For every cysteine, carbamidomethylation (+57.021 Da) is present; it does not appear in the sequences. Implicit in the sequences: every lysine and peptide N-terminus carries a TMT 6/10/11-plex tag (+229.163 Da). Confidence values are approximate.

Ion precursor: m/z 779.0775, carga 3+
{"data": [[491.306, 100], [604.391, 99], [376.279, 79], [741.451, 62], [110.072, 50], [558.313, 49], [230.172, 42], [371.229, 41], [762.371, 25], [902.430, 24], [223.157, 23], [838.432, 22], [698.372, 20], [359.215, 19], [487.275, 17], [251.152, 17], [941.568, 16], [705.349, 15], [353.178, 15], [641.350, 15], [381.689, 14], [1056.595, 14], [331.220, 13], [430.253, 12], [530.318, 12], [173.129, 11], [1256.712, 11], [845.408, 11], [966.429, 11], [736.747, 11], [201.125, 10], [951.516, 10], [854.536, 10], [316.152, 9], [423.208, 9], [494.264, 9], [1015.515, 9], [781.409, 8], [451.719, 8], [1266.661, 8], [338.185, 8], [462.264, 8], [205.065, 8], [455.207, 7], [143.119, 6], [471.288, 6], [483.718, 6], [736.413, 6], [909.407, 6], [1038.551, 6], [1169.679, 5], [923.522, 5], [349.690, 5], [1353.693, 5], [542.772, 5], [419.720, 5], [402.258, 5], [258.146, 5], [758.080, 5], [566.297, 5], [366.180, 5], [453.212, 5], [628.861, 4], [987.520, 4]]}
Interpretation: EAGAM(ox)GM(ox)GISLDSLHIDK, high
Mods: oxidation on M5 and oxidation on M7 | Chemical formula: C93[13C]8H169N23[15N]2O33S2 | Calculated monoisotopic mass: 2334.1965 Da | Precursor error: +6.1 ppm | Matched intensity: 82% | Cleavages seen: 17 of 17 | Neutral mass: 2334.211 Da | Stretches of unproven order: none
Annotated peaks: {"491.306": "y2", "604.391": "y3", "376.279": "y1", "741.451": "y4", "110.072": "Imm-H", "558.313": "b4", "230.172": "tag ion", "371.229": "y4(2+)", "762.371": "b6", "902.430": "b8-CH4SO", "223.157": "int. LH-CO", "698.372": "b6-CH4SO", "359.215": "b1", "487.275": "b3", "251.152": "int. LH", "941.568": "y6", "705.349": "b5", "641.350": "b5-CH4SO", "1056.595": "y7", "331.220": "a1", "430.253": "b2", "530.318": "a4", "173.129": "int. IS-CO", "1256.712": "y9", "845.408": "b7-CH4SO", "966.429": "b8", "201.125": "int. IS", "854.536": "y5", "316.152": "int. SLD", "1015.515": "b9-CH4SO", "338.185": "int. SLH", "205.065": "int. M(ox)G", "471.288": "y6(2+)", "909.407": "b7", "1169.679": "y8", "402.258": "a2", "258.146": "int. GIS", "366.180": "int. HID", "453.212": "int. DSLH", "628.861": "y9(2+)"}

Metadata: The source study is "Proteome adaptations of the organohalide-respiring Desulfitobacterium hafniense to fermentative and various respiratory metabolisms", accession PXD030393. In terms of species, the sample is from Desulfitobacterium hafniense DCB-2. Recorded for this sample: strain: DCB-2; material: cells; extract: OFF-Gel peptide fraction; fraction: 02. Cleavage enzyme: trypsin. The peptide ions were fragmented by HCD; the mass spectrometer was Orbitrap Fusion Lumos.